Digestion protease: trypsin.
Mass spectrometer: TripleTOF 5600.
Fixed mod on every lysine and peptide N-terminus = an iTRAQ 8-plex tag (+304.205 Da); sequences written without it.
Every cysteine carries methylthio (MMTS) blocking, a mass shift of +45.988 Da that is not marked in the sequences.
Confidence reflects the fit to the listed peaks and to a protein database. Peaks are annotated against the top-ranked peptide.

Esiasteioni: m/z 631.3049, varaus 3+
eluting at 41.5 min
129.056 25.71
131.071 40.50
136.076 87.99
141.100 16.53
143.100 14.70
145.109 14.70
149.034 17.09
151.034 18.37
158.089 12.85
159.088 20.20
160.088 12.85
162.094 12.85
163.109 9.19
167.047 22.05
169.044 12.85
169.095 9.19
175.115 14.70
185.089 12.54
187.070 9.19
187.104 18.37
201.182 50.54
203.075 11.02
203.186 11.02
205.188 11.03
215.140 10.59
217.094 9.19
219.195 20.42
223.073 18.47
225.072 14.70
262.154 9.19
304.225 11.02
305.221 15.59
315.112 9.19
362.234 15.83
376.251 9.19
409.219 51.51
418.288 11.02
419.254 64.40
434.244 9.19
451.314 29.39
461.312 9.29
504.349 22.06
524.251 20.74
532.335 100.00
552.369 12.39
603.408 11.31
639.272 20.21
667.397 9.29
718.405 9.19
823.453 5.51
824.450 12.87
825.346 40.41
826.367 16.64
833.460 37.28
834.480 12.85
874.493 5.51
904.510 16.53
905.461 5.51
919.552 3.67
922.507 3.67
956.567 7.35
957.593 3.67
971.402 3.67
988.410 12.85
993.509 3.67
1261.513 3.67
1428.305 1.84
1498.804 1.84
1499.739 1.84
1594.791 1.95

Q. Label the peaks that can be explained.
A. {"y2 +SR": 262.154, "y3 +F": 409.219, "y4 +D": 524.251, "y5 +D": 639.272, "y7 +GE": 825.346, "y8 +Y": 988.410, "y11 +SDA": 1261.513, "b1 +G": 362.234, "b2 +G": 419.254, "b3 +L": 532.335, "b6 +VSD": 833.460, "b7 +A": 904.510, "a3": 504.349, "internal-DA": 187.070, "Y immonium": 136.076}

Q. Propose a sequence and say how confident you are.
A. {"GGLVSDAYGEDDFSR": "99%"}

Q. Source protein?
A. SAP30-binding protein (SAP30BP, Q9UHR5), residues 39 to 53.